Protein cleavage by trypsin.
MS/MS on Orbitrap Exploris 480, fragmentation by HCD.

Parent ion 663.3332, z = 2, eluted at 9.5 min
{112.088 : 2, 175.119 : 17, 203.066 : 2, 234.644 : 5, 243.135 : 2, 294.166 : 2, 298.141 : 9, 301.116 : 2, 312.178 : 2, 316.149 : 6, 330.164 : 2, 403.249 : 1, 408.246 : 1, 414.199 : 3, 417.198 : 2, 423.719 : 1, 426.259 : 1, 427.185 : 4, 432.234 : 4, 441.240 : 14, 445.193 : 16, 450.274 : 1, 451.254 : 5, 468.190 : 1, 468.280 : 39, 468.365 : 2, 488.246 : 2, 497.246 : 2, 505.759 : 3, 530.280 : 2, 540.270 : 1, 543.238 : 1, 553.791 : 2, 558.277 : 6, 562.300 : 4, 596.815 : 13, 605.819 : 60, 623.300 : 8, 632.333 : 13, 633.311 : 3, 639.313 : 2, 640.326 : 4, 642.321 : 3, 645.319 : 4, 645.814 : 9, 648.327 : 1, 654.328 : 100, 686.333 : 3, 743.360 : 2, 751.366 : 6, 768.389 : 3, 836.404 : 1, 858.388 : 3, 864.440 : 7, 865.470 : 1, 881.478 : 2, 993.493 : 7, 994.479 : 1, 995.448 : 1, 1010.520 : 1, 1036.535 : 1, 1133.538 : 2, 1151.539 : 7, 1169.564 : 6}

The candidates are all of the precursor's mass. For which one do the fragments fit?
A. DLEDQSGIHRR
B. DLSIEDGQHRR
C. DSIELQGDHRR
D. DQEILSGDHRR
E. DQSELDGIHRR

DSIELQGDHRR, choice C.

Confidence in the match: firm, 99%
Annotation: 112.088 = immonium R-NH3, 175.119 = y1, 203.066 = b2, 243.135 = internal IE, 294.166 = internal HR, 298.141 = b3-H2O, 301.116 = internal QGD, 316.149 = b3, 330.164 = internal SIE, 414.199 = internal LQGD, 417.198 = a4, 427.185 = b4-H2O, 432.234 = y7-H2O++, 441.240 = y7++, 445.193 = b4, 451.254 = y3-NH3, 468.280 = y3, 497.246 = y8-NH3++, 505.759 = y8++, 530.280 = a5, 540.270 = b5-H2O, 553.791 = y9-NH3++, 558.277 = b5, 562.300 = y9++, 596.815 = y10-H2O++, 605.819 = y10++, 623.300 = y5-NH3, 640.326 = y5, 654.328 = parent-H2O++, 686.333 = b6, 743.360 = b7, 751.366 = y6-NH3, 768.389 = y6, 858.388 = b8, 864.440 = y7-NH3, 881.478 = y7, 993.493 = y8-NH3, 995.448 = b9, 1010.520 = y8, 1133.538 = b10-H2O, 1151.539 = b10